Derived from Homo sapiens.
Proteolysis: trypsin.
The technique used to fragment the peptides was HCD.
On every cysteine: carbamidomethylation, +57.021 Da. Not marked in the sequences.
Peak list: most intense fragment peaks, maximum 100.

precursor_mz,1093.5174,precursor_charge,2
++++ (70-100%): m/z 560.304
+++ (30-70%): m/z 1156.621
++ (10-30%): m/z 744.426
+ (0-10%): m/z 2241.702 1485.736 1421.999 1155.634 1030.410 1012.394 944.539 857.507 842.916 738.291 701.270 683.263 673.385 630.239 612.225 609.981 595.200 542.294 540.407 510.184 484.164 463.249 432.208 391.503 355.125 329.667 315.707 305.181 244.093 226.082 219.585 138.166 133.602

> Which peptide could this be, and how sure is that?
EEDQQASNQPN(+0.98)SIALPGTSAK - 0.98

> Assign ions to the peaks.
560.304: y6, 1156.621: y12, 744.426: y8, 673.385: y7, 1030.410: b9, 1485.736: y15, 1012.394: b9-H2O, 683.263: b6-H2O, 701.270: b6, 542.294: y6-H2O, 944.539: y10, 305.181: y3, 612.225: b5-H2O, 857.507: y9, 630.239: b5, 842.916: y17²⁺, 463.249: y5, 244.093: int. DQ, 484.164: b4-H2O

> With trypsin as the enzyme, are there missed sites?
Count: 0.

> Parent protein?
Developmental pluripotency-associated protein 4 (DPPA4, Q7L190), residues 27 to 47.

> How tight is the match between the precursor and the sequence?
Calculated m/z 1093.5140 implies an error of +3.1 ppm.